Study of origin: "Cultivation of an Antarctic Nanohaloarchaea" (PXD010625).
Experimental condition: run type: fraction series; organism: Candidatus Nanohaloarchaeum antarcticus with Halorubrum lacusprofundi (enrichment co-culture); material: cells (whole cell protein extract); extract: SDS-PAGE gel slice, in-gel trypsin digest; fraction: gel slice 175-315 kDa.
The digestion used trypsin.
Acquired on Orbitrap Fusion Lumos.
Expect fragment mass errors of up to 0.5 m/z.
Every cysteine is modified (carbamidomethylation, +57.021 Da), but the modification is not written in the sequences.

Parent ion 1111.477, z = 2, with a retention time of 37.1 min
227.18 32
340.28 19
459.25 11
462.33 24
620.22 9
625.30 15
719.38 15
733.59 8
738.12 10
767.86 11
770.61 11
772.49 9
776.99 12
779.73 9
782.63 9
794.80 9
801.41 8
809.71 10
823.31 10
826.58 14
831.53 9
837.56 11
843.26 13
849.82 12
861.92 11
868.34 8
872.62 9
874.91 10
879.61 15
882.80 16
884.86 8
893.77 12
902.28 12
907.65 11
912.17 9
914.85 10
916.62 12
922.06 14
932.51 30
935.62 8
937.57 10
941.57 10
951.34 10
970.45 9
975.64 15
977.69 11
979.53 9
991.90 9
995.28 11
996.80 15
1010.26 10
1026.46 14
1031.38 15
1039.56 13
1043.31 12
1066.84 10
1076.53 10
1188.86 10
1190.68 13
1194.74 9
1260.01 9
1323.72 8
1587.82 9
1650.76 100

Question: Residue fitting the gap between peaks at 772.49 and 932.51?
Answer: Observed 160.02, residue mass 160.03, matched to cysteine (C) with carbamidomethylation.

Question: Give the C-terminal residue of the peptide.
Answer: K, that is, lysine.

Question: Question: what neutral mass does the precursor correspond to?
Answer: The neutral mass is 2220.939 Da, from (m/z − 1.00728) × 2.

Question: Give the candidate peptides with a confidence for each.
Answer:
#1 MTPEIPDDEYVCFYPMSK, 99%

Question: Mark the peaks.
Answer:
459.25,b(4)
462.33,y(4)
625.30,y(5)
772.49,y(6)
932.51,y(7)
1194.74,y(9)
1323.72,y(10)
1650.76,y(13)

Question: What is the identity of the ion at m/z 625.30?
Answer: You are looking at y(5) at m/z 625.30, which corresponds to the last 5 residues (YPMSK), charge 1+.

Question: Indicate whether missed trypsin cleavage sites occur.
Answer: No site was missed.

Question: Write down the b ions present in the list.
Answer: b4.